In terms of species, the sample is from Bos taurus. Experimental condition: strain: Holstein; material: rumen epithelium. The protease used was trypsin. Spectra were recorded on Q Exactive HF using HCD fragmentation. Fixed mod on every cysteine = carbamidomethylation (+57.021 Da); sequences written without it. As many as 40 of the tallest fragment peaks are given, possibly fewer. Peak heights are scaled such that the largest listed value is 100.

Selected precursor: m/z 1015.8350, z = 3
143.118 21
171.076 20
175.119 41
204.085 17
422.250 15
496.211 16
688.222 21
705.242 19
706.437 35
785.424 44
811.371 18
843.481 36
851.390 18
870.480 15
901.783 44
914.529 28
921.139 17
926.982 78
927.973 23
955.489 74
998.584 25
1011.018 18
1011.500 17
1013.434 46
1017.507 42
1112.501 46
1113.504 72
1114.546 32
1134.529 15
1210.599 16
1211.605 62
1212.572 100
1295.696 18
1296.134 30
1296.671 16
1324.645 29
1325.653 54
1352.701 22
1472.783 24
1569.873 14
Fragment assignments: y(18)(2+) 926.982 | y(19)(2+) 955.489 | y(15)(2+) 785.424 | y(1) 175.119 | y(7) 843.481 | y(6) 706.437 | y(8) 914.529 | y(14) 1472.783 | a(2) 143.118 | y(20)-NH3(2+) 1011.018 | y(24)(2+) 1210.599 | y(7)(2+) 422.250
Sequence: GLDGP[Oxidation]P[Oxidation]GPDGLQGP[Oxidation]P[Oxidation]GPP[Oxidation]GTSSIAHGFLITR
Probability correct: 25%
Other candidates: GLDGPP[Oxidation]GP[Oxidation]DGLQGP[Oxidation]P[Oxidation]GPP[Oxidation]GTSSIAHGFLITR, probability 5%